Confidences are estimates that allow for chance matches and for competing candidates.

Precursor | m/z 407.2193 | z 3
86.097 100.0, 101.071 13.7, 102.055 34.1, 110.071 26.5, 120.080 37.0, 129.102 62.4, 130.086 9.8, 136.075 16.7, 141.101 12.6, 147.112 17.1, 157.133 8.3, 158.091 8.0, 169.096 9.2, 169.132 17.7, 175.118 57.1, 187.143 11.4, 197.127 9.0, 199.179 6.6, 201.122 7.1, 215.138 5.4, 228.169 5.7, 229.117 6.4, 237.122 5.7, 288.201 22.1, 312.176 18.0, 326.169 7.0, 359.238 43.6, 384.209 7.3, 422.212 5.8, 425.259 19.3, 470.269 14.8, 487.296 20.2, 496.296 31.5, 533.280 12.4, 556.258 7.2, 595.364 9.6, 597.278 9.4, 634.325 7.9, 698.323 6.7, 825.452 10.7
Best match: VKFDNEQAIR
Confidence: firm, 98%
Molecular formula: C53H86N16O17; Calculated monoisotopic mass: 1218.6357 Da; Mass error: +0.3 ppm; Cleavages seen: 5 of 9; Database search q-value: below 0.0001; Source protein: Keratin 18b (LOC115584132, A0A671XAV3); Protein positions: 175-184; Organism: Sparus aurata; Observed mass: 1218.636 Da
Identified fragments: 175.118 -> y1, 288.201 -> y2, 359.238 -> y3, 487.296 -> y4, 228.169 -> b2, 158.091 -> y1-NH3, 470.269 -> y4-NH3, 237.122 -> b4-NH3^2+, 86.097 -> imm(L/I), 101.071 -> imm(Q), 102.055 -> imm(E), 120.080 -> imm(F)
Probably mixed in: APVETEVAIHR/3 at m/z 407.89, with 169.096 -> b2, 312.176 -> y2, 425.259 -> y3, 496.296 -> y4, 595.364 -> y5, 825.452 -> y7

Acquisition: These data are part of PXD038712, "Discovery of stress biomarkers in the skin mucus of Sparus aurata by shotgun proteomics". Source species: Sparus aurata. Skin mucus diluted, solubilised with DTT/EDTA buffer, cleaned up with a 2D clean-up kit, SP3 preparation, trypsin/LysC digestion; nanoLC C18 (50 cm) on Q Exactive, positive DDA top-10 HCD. Experimental condition: material: skin mucus; treatment: hypoxia. Protein digestion was performed with trypsin. Data acquired on Q Exactive.